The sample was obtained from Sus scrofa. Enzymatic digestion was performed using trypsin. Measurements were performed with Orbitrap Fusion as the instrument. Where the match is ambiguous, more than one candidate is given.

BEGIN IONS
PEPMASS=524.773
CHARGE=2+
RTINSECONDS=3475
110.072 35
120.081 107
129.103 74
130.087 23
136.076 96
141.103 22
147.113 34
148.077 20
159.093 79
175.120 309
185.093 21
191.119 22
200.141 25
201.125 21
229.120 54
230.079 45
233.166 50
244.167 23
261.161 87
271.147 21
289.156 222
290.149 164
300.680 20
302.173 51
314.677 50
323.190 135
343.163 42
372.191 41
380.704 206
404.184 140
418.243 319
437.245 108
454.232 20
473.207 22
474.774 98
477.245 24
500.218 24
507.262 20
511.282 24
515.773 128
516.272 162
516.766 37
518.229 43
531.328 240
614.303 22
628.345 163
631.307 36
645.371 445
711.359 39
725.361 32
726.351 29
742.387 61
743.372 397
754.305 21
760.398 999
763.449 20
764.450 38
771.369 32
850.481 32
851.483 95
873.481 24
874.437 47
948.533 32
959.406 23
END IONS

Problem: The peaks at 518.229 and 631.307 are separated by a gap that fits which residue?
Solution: It works out to 113.078, which fits leucine or isoleucine (L/I) (residue mass 113.084).

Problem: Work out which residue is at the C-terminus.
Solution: Arginine, symbol R.

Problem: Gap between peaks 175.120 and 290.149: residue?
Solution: The residue matching the gap of 115.029 is aspartate (D), residue mass 115.027.

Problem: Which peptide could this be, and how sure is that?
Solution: {"(+27.99)-FIDNLKDR": "85%", "anything else": "15%"}

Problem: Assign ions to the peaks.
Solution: 120.08 is imm F, 148.08 is a1, 175.12 is y1, 201.13 is internal-ID-CO, 229.12 is internal-ID, 230.08 is internal-DN, 261.16 is a2, 271.15 is b2-H2O, 289.16 is b2, 290.15 is y2, 314.68 is y5-NH3++, 323.19 is y5++, 343.16 is internal-IDN, 372.19 is y6-NH3++, 380.70 is y6++, 404.18 is b3, 418.24 is y3, 437.25 is y7++, 500.22 is b4-H2O, 515.77 is parent-H2O++, 516.27 is parent-H2O++ iso1, 518.23 is b4, 531.33 is y4, 628.35 is y5-NH3, 631.31 is b5, 645.37 is y5, 742.39 is b6-NH3, 743.37 is y6-NH3, 760.40 is y6, 873.48 is y7, 874.44 is b7

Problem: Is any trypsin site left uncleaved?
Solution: 1 found, after K6.

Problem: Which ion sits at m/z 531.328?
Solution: The ion y4 gives the peak at m/z 531.328; it corresponds to the last 4 residues (LKDR), charge 1+.